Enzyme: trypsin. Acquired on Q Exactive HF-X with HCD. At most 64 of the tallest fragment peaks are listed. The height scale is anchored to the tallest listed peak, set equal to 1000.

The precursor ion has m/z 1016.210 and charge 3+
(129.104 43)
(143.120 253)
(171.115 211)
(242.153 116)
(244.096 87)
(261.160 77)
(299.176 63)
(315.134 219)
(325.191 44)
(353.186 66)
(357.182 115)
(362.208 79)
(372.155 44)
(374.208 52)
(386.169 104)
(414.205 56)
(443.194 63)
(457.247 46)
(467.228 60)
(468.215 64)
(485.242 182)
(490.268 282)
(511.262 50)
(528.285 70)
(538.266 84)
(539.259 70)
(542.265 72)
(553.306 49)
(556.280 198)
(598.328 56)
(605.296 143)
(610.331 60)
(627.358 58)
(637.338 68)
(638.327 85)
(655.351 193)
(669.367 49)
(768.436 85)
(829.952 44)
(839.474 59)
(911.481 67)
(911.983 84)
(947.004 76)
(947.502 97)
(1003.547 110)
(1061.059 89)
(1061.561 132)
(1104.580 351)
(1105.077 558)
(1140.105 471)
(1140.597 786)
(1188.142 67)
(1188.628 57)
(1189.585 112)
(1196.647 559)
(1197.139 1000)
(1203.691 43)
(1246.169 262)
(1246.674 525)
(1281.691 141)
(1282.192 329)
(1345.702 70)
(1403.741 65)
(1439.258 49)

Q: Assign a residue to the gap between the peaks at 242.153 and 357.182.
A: With a residue mass of 115.027, aspartate (D) matches the gap of 115.029.

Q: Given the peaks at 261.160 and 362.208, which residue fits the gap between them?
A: The difference is 101.048, which corresponds to threonine (T), residue mass 101.048.

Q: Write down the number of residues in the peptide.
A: A total of 30 residues.

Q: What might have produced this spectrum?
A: GIADQAVLASDLAYTIVRPGTLTDDGATNK
Assignment confidence: almost certain

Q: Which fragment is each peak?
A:
  1197.139 y23^2 isotope
  1140.597 y22^2 isotope
  1196.647 y23^2
  1105.077 y21^2 isotope
  1246.674 y24^2 isotope
  1140.105 y22^2
  1104.580 y21^2
  1282.192 y25^2 isotope
  490.268 y5
  1246.169 y24^2
  143.120 a2
  315.134 ADQ internal
  171.115 b2
  556.280 b6
  655.351 b7
  485.242 b5
  605.296 y6
  1281.691 y25^2
  1061.561 y20^2 isotope
  242.153 b3
  357.182 b4
  1189.585 y12
  1003.547 y19^2
  386.169 ADQA internal
  947.502 y18^2 isotope
  1061.059 y20^2
  244.096 DQ internal
  768.436 b8
  638.327 b7-17
  538.266 b6-18
  911.983 y17^2 isotope
  362.208 y3
  261.160 y2
  947.004 y18^2
  539.259 b6-17
  528.285 a6
  637.338 b7-18
  911.481 y17^2
  468.215 b5-17
  299.176 QAV internal
  467.228 b5-18
  839.474 b9
  627.358 a7
  414.205 DQAV internal
  457.247 a5
  829.952 y16^2
  129.104 y1-18

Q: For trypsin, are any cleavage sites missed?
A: No site was missed.

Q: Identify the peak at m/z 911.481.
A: For m/z 911.481, the assignment is y17^2: the last 17 residues (YTIVRPGTLTDDGATNK), charge 2+.